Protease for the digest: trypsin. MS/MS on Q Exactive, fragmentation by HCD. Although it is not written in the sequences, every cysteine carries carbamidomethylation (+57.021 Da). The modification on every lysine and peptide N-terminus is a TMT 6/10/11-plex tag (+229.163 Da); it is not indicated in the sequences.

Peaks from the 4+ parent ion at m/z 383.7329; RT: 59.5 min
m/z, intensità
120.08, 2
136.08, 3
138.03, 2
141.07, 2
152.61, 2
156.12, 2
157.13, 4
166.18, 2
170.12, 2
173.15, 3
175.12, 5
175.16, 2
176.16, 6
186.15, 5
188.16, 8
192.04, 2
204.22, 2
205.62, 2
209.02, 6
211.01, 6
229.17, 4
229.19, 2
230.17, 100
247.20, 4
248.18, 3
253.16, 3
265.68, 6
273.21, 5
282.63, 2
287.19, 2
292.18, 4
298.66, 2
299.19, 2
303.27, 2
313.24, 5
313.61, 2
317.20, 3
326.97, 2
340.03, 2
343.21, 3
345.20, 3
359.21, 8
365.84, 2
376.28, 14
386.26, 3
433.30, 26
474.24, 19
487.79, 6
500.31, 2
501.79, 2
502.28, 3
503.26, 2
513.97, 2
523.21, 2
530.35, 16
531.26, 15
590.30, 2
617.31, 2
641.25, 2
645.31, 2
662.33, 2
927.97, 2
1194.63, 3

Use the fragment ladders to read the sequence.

Precursor m/z 383.7329, charge 4+, neutral mass 1530.902 Da.

The y series goes from the C-terminus, and its starting value is water plus a proton (19.018):
y1 376.28: +357.26 = K(+229.16)
y2 433.30: +57.02 = G
y3 530.35: +97.05 = P
Step from the last y ion to MH+: 1001.56 = a gap, left open

b series, reading in from the N-terminus, initial value a proton (1.007):
b1 359.21: +358.20 = E with the terminal +229.16
b2 474.24: +115.03 = D
b3 531.26: +57.02 = G
b4 645.31: +114.05 = N

Given the precursor mass, the b ion at 645.31 and the y ion at 530.35 break bonds that are 357.26 apart: K(+229.16)

For the matched peptide, EDGNKPGK, the calculated mass is 1530.897 Da.

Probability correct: 0.99
Assigned peaks: 376.28 (y(1)), 433.30 (y(2)), 530.35 (y(3)), 265.68 (y(3)²⁺), 359.21 (b(1)), 474.24 (b(2)), 531.26 (b(3)), 645.31 (b(4)), 501.79 (b(5)²⁺), 503.26 (a(3)), 617.31 (a(4)), 230.17 (whole tag), 502.28 (b(5)²⁺ 13C)